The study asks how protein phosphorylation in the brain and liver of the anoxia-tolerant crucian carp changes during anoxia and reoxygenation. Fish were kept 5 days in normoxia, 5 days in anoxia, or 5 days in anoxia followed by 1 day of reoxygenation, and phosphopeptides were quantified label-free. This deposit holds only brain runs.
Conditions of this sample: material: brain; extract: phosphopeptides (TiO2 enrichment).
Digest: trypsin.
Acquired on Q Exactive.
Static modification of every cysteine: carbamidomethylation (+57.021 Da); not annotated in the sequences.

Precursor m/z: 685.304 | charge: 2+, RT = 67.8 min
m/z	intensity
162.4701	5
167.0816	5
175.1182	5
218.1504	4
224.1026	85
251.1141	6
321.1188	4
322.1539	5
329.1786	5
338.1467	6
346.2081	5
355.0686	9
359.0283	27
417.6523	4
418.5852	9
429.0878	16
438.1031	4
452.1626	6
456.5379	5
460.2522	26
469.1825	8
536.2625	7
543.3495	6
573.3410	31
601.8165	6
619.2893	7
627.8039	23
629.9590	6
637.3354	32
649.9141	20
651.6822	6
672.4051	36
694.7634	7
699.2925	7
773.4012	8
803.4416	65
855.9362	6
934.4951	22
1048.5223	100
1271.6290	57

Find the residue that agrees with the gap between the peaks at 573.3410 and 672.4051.
A gap of 99.0641 fits valine (V), residue mass 99.0684.

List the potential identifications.
#1 S(ph)PGNMMVINQAK (0.99)

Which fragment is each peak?
- 1048.5223: y9+
- 224.1026: b3-H3PO4+
- 803.4416: y7+
- 672.4051: y6+
- 573.3410: y5+
- 460.2522: y4+
- 934.4951: y8+
- 469.1825: b5-H3PO4+
- 699.2925: b7-H3PO4+
- 601.8165: y11++
- 338.1467: b4-H3PO4+
- 167.0816: b2-H3PO4+
- 329.1786: y3-NH3+
- 346.2081: y3+
- 218.1504: y2+

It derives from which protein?
SAFB-like transcription modulator isoform X1 (sltm, A0A6P6PPU9, Carassius auratus), residues 494 to 505.

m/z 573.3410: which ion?
The ion y5+ gives the peak at m/z 573.3410; it corresponds to the last 5 residues (INQAK), charge 1+.